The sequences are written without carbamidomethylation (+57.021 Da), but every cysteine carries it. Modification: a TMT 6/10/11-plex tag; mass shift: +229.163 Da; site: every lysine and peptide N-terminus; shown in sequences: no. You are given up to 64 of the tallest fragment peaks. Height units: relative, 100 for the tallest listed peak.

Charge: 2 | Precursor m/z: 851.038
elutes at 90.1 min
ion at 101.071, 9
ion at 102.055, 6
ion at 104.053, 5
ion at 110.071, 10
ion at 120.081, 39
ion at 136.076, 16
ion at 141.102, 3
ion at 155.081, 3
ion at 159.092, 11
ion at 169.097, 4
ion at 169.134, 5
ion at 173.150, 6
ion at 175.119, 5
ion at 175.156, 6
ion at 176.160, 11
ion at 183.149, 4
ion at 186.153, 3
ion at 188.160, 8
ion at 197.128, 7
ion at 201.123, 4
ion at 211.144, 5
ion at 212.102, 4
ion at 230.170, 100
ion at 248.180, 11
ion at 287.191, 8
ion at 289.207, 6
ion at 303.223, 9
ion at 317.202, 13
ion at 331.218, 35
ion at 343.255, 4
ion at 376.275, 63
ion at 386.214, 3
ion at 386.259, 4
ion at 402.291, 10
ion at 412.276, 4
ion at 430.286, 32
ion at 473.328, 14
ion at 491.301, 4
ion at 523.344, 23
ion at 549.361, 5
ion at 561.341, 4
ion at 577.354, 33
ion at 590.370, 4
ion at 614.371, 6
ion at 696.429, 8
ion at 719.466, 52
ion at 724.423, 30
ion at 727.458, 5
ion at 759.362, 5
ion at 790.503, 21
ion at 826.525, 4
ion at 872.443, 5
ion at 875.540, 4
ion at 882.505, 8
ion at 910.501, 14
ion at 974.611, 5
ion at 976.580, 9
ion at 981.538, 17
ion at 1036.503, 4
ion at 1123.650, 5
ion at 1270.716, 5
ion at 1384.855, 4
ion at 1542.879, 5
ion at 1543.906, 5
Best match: SPLSIVTALVDK
Reliability: 80%
Competing matches: SLPSIVTALVDK, 10%
The peaks leave doubt about the order of one residue pair.
Measured neutral mass: 1700.061 Da
Matched peaks for the first candidate: 230.17 whole tag | 289.21 a1 | 317.20 b1 | 376.28 y1 | 386.26 a2 | 491.30 y2 | 590.37 y3 | 614.37 b4 | 727.46 b5 | 826.53 b6 | 875.54 y6 | 974.61 y7 | 1384.86 y11
Probably co-isolated: TVFFWAPVFK, 2+, precursor 850.50. Ions: 430.29 b2 | 523.34 y2 | 577.35 b3 | 719.47 y4 | 724.42 b4 | 790.50 y5 | 910.50 b5 | 976.58 y6 | 981.54 b6 | 1123.65 y7 | 1270.72 y8

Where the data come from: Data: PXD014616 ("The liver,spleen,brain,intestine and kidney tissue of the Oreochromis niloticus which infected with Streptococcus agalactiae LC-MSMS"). Species of origin: Oreochromis niloticus niloticus. Tissue lysis in urea/SDS, reduction, alkylation, trypsin digestion, TMT labelling, pooling, high-pH reversed-phase fractionation, then nanoLC C18 with Q Exactive MS/MS (m/z 350-1300). The sample: fraction: 10. Proteolysis was carried out with trypsin. The mass spectrometer used was Q Exactive, with HCD as the fragmentation method.